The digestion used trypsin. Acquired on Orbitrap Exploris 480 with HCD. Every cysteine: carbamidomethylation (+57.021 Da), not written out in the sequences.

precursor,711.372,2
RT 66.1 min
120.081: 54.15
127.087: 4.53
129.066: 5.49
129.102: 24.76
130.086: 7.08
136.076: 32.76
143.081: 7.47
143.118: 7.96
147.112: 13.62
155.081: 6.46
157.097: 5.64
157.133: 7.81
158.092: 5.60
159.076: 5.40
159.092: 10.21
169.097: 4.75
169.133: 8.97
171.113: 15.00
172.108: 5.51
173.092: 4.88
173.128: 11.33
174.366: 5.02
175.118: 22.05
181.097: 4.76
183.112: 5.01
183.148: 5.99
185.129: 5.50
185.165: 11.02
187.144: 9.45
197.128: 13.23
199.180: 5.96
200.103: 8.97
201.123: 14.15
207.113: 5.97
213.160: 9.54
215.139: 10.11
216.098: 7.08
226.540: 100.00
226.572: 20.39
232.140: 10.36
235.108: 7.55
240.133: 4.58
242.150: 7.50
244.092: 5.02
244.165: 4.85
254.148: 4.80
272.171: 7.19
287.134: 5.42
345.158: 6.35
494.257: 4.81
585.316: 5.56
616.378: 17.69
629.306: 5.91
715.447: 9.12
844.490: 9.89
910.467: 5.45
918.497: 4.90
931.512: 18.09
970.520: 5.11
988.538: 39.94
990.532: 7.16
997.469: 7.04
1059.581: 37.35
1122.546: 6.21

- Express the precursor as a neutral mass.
  1420.729 Da, which is the difference m/z − 1.00728 multiplied by 2.

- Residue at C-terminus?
  Arginine (R).

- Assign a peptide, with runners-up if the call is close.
  FSQAGSEVSALLGR - secure, 99%

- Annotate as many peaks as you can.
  [(120.081, "imm. F"), (988.538, "y10"), (1059.581, "y11"), (175.118, "y1"), (616.378, "y6"), (232.140, "y2"), (844.490, "y8"), (715.447, "y7"), (235.108, "b2"), (216.098, "internal AGS"), (345.158, "b3-H2O"), (207.113, "a2"), (158.092, "y1-NH3"), (585.316, "y12-H2O++"), (287.134, "internal SQA")]